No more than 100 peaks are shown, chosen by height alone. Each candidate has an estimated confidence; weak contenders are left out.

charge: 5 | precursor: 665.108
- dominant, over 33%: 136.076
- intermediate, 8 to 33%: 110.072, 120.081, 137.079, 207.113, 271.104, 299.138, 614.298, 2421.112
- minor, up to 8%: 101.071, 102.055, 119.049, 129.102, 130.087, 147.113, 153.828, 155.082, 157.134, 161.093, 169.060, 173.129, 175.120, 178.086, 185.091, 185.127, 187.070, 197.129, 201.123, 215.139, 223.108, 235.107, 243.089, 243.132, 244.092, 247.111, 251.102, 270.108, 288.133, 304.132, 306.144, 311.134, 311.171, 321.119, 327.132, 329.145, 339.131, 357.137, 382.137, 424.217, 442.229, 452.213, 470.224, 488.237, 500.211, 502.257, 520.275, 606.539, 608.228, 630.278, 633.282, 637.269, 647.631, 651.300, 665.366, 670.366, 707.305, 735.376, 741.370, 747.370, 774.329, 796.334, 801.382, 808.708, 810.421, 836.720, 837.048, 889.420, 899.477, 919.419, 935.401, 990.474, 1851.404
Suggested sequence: EGTSIYYSPEDEHVLDVLQQMIHHTQHD
Reliability: 90%
PTMs: none
Chemical formula: C144H213N39O50S
Monoisotopic mass: 3320.5044 Da
Bond coverage: 10 of 27
Protein match: HTH-type transcriptional repressor CzrA (czrA, O31844)
Location: 80-107
Protein's organism: Bacillus subtilis
Residues whose order the peaks leave open: E1-G2, T3-I5, P9-L15, D16-I22, T25-Q26, H27-D28
Assigned peaks: 271.10 (y2); 500.21 (y4); 637.27 (y5); 774.33 (y6); 801.38 (y13^2+); 2421.11 (y20); 836.72 (y21^3+); 187.07 (b2); 488.24 (b5); 651.30 (b6); 382.14 (y3-NH3); 169.06 (b2-H2O); 270.11 (b3-H2O); 357.14 (b4-H2O); 470.22 (b5-H2O); 633.28 (b6-H2O); 102.06 (a1); 173.13 (internal-SI-CO); 185.09 (internal-SP); 201.12 (internal-SI); 223.11 (internal-YS-CO); 251.10 (internal-YS); 299.14 (internal-YY-CO); 327.13 (internal-YY); 608.23 (internal-PEDEH); 707.31 (internal-PEDEHV); 101.07 (immonium Q); 110.07 (immonium H); 136.08 (immonium Y); 137.08 (immonium Y isotope); 837.05 (y21^3+ isotope)

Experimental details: Species of origin: Bacillus subtilis subsp. subtilis str. 168. Conditions of this sample: strain: 168. Digestion was done with trypsin. The mass spectrometer was Q Exactive.